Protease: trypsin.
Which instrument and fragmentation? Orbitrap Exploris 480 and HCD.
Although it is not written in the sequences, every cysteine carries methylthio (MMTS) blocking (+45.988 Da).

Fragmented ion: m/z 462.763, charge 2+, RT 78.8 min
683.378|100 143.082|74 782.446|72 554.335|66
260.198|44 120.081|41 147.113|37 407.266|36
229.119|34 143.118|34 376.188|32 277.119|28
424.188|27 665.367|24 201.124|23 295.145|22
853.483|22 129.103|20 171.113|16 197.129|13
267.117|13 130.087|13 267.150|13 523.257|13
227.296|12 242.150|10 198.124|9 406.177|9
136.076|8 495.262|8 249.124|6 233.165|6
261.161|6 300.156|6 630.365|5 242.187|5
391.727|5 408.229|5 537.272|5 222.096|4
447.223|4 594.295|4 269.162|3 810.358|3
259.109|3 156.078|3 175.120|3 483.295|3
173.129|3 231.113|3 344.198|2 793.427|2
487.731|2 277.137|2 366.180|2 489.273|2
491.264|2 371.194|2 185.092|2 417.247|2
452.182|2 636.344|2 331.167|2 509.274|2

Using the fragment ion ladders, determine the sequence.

The precursor ion (m/z 462.763, charge 2+) has a neutral mass of 923.511 Da.

Series: y; read from: C-terminus; start: water plus a proton (19.018):
y1 147.113: +128.095 = K
y2 260.198: +113.085 = L/I
y3 407.266: +147.068 = F
y4 554.335: +147.069 = F
y5 683.378: +129.043 = perhaps E
y6 782.446: +99.068 = V
y7 853.483: +71.037 = A
From the final y ion to the whole peptide (MH+): 71.04 = A

b series, read from the N-terminus, starting from a proton (1.007):
b2 143.082: +142.075 = perhaps A + A
b3 242.150: +99.068 = V
b4 371.194: +129.044 = perhaps E

From these steps alone: AAV[129.044]FFLK. Mass does not tell L from I, so L stands for either.

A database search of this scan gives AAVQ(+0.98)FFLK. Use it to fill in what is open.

Q(+0.98) accounts for the 129.044 gap (calc. 129.043).
Total: 923.512 Da calculated, 923.511 Da from the precursor.

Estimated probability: 99%
Identified fragments: 120.08 is immonium F | 129.10 is y1-H2O | 130.09 is y1-NH3 | 143.08 is b2 | 143.12 is int AV-CO | 147.11 is y1 | 171.11 is int AV | 201.12 is int VQ(+0.98)-CO | 229.12 is int VQ(+0.98) | 233.17 is int FL-CO | 242.15 is b3 | 242.19 is y2-H2O | 249.12 is int Q(+0.98)F-CO | 260.20 is y2 | 261.16 is int FL | 267.15 is int FF-CO | 277.12 is int Q(+0.98)F | 295.15 is int FF | 300.16 is int AVQ(+0.98) | 371.19 is b4 | 376.19 is int VQ(+0.98)F | 391.73 is y6++ | 407.27 is y3 | 408.23 is int FFL | 424.19 is int Q(+0.98)FF | 447.22 is int AVQ(+0.98)F | 523.26 is int VQ(+0.98)FF | 537.27 is int Q(+0.98)FFL | 554.34 is y4 | 683.38 is y5 | 782.45 is y6 | 853.48 is y7